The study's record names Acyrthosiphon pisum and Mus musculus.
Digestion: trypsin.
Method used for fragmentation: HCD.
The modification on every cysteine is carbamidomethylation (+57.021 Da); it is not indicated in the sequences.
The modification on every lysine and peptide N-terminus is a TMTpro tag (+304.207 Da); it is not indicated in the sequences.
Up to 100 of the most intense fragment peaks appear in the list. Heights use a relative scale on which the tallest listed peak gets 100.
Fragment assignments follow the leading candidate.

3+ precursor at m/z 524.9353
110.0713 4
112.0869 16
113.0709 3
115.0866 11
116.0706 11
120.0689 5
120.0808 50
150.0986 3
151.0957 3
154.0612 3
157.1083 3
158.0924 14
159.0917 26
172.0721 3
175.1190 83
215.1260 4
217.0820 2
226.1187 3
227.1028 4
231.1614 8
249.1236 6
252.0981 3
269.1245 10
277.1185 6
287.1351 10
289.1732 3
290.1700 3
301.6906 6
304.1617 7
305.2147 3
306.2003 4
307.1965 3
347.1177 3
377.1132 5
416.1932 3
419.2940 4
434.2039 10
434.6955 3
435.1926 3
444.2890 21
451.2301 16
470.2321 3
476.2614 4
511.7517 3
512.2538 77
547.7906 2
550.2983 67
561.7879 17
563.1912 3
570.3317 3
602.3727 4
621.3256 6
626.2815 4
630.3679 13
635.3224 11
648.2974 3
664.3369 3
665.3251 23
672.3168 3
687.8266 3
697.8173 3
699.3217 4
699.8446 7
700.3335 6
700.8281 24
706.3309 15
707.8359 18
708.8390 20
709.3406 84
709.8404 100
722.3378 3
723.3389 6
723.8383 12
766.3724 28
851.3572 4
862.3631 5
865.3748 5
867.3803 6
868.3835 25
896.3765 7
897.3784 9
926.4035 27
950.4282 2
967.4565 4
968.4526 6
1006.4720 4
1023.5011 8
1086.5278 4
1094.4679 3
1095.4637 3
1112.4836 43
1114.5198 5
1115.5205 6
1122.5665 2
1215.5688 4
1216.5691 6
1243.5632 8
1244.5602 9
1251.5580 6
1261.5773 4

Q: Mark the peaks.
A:
ion	m/z
R-NH3 immonium	112.09
F immonium	120.08
y1-H2O	157.11
y1-NH3	158.09
W immonium	159.09
y1	175.12
TD internal	217.08
y3²⁺	226.12
b1²⁺	231.16
FE-CO internal	249.12
FE internal	277.12
y2-NH3	287.14
y2	304.16
tag ion	305.21
WC internal	347.12
CTD internal	377.11
y3-NH3	434.20
y3	451.23
b5²⁺	512.25
y4	550.30
b6²⁺	561.79
WCTD internal	563.19
b2-NH3	630.37
b7²⁺	635.32
y5-NH3	648.30
y5	665.33
b8²⁺	699.84
y6	766.37
y7	926.40
b5-NH3	1006.47
b5	1023.50
y8-H2O	1094.47
y8-NH3	1095.46
y8	1112.48
b6	1122.57

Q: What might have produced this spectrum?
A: RWCTDVFER 99%

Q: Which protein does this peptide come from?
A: Heat shock 70 kDa protein 12B (Hspa12b, Q9CZJ2, Mus musculus), residues 568 to 576.

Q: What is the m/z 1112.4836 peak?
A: The m/z 1112.4836 peak is y8, meaning the last 8 residues (WCTDVFER), charge 1+.

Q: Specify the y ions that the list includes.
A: y1, y2, y3, y4, y5, y6, y7 and y8.

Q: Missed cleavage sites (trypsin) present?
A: 1 missed: after R1.